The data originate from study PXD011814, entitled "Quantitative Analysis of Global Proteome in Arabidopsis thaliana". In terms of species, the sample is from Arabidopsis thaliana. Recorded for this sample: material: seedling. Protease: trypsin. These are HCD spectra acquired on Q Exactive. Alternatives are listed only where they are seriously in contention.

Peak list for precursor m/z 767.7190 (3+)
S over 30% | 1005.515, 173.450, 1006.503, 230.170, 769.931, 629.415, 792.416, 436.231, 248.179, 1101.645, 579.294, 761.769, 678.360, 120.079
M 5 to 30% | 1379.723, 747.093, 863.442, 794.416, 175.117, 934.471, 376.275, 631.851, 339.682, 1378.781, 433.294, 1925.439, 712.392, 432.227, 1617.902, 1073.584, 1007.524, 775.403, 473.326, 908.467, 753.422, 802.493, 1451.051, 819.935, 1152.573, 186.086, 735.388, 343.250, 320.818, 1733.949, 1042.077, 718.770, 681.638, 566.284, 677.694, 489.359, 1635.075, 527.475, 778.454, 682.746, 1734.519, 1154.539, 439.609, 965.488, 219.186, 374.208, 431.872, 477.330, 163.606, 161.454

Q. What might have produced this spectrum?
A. [TMT6plex]-DSFVNAANTFPNFANSVTR
Reliability: secure

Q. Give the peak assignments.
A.
m/z 120.08: immonium F
m/z 175.12: y1
m/z 230.17: cleaved tag
m/z 432.23: b2
m/z 579.29: b3
m/z 678.36: b4
m/z 792.42: b5
m/z 794.42: y7
m/z 863.44: b6
m/z 908.47: y8
m/z 934.47: b7
m/z 1005.52: y9
m/z 1152.57: y10

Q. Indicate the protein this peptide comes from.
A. Endochitinase At2g43590 (At2g43590, O24658), residues 97 to 115.

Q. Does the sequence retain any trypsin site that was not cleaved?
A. No missed sites.